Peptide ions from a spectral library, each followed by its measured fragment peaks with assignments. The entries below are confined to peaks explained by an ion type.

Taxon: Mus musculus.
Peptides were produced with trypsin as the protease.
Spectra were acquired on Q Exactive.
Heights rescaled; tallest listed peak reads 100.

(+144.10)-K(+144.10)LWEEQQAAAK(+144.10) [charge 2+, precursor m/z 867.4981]
(1372.74 5) "b9"
(1301.70 6) "b8"
(1230.67 11) "b7"
(1204.61 6) "y9"
(1102.62 15) "b6"
(1018.53 7) "y8"
(974.56 20) "b5"
(946.56 8) "a5"
(889.49 7) "y7"
(845.51 26) "b4"
(760.44 5) "y6"
(743.42 9) "y6-NH3"
(716.47 15) "b3"
(688.48 14) "a3"
(632.38 7) "y5"
(615.84 11) "b7++"
(615.36 8) "y5-NH3"
(551.81 12) "b6++"
(530.39 17) "b2"
(504.33 26) "y4"
(502.39 9) "a2"
(487.78 6) "b5++"
(433.29 31) "y3"
(417.30 20) "b1"
(362.25 47) "y2"
(291.21 100) "y1"
(257.12 4) "int. QQ"
(145.11 22) "whole tag"
Estimated confidence: 99%

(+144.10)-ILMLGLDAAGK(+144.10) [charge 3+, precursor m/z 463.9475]
(900.53 13) "b7"
(785.51 4) "b6"
(672.42 54) "b5"
(615.40 20) "b4"
(605.34 18) "y5"
(587.41 5) "a4"
(502.32 53) "b3"
(490.31 24) "y4"
(474.32 18) "a3"
(419.27 65) "y3"
(371.28 41) "b2"
(348.24 100) "y2"
(291.21 35) "y1"
(286.14 10) "int. GLD"
(258.19 22) "b1"
(230.20 8) "a1"
(229.12 7) "int. LD"
(187.07 7) "int. DA"
(171.11 9) "int. LG"
(159.08 15) "int. DA-CO"
(145.11 26) "whole tag"
(143.12 15) "int. LG-CO"
Estimated confidence: 90%